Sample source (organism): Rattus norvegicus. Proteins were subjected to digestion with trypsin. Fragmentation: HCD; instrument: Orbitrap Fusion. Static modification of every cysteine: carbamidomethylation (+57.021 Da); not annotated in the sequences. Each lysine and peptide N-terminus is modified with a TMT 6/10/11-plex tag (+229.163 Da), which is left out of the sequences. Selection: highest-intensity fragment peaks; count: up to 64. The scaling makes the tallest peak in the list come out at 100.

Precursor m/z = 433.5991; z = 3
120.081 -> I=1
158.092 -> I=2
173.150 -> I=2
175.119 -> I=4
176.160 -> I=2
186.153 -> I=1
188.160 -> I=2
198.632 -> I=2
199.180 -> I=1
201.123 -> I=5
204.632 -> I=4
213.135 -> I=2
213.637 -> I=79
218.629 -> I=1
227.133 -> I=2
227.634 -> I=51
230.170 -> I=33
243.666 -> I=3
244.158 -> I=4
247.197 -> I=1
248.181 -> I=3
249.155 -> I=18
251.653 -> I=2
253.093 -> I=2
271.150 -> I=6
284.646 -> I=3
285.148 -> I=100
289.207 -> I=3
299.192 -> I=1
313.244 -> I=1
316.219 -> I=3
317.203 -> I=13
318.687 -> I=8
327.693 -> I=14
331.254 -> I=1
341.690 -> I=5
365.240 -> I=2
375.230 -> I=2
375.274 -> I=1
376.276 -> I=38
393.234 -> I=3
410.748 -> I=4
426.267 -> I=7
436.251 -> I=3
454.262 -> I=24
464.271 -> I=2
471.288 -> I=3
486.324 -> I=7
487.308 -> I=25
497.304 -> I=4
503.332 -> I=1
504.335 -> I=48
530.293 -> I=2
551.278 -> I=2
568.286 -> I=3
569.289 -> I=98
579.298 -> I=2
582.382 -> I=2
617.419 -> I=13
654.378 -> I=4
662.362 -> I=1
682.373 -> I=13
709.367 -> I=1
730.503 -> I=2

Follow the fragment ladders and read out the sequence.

A neutral mass of 1297.775 Da follows from the precursor at m/z 433.5991 with charge 3+.

y ions: C-terminus first, starting mass water plus a proton (19.018):
y1 376.276: +357.258 = K(+229.16)
y2 504.335: +128.059 = Q
y3 617.419: +113.084 = L/I
y4 730.503: +113.084 = L/I
Last y ion to MH+: 568.28 = a gap (residues unknown)

Reading the b ions from the N-terminus, with a proton (1.007) as the start:
b1 317.203: +316.196 = S with the terminal +229.16
b2 454.262: +137.059 = H
b3 569.289: +115.027 = D
b4 682.373: +113.084 = L/I
What is left from the last b ion to MH+ less water: 598.40 = a gap (residues unknown)

The matching peptide is SHDLIQK; 1297.776 Da is its calculated mass. These steps cannot tell L from I.

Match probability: 99%
What each peak is: 376.28 = y1, 504.34 = y2, 617.42 = y3, 730.50 = y4, 317.20 = b1, 454.26 = b2, 227.63 = b2^2+, 569.29 = b3, 285.15 = b3^2+, 682.37 = b4, 341.69 = b4^2+, 486.32 = y2-18, 487.31 = y2-17, 244.16 = y2-17^2+, 436.25 = b2-18, 218.63 = b2-18^2+, 551.28 = b3-18, 289.21 = a1, 426.27 = a2, 654.38 = a4, 253.09 = int(HD), 230.17 = cleaved tag